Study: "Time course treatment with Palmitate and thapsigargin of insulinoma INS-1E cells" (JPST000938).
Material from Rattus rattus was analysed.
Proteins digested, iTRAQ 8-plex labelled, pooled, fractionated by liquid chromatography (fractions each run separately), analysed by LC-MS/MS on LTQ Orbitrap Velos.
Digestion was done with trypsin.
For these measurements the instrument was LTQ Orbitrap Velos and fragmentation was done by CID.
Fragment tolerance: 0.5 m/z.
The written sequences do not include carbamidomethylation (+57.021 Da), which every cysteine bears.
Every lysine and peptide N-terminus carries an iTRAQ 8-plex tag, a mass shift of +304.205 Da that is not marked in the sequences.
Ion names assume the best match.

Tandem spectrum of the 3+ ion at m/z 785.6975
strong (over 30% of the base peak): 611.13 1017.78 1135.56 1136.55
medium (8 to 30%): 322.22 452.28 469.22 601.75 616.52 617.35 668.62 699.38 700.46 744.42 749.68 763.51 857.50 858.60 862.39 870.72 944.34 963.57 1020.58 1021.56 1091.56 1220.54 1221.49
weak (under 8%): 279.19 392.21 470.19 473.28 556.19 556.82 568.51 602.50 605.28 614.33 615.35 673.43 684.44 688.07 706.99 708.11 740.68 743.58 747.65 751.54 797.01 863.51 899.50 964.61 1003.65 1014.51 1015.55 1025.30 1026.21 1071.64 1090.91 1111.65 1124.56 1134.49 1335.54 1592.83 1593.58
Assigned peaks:
y9(2+) 611.13
b6 1135.56
b13(2+) 1017.78
b6 M+1 1136.55
b5 1020.58
b4 857.50
y10(2+) 668.62
y4 616.52
y11(2+) 749.68
b5 M+1 1021.56
y9 1220.54
b11(2+) or y13(2+) 870.72
y2 322.22
y6 862.39
y3 469.22
b3 744.42
y5 763.51
b1 452.28
b4 M+1 858.60
y7 963.57
y4 M+1 617.35
y9-H2O(2+) 601.75
y7 M+1 964.61
y6 M+1 863.51
y10 1335.54
b10 1592.83
y3 M+1 470.19
b10(2+) 797.01
b2 615.35
y7-H2O(2+) 473.28
Call: M[+15.9949]YELYDPCTVM[+15.9949]FFFR, high, 99%
Mods: oxidation on M1 and oxidation on M11; Chemical formula: C102[13C]7H155N22[15N]O29S3; Calculated monoisotopic mass: 2354.0728 Da; Source protein: N-terminal amino-acid N(alpha)-acetyltransferase NatA (Txnl4a, A0ABK0LCJ6); Position in protein: 150-164; Observed mass: 2354.071 Da; Residues whose order the peaks leave open: P7-C8, F14-R15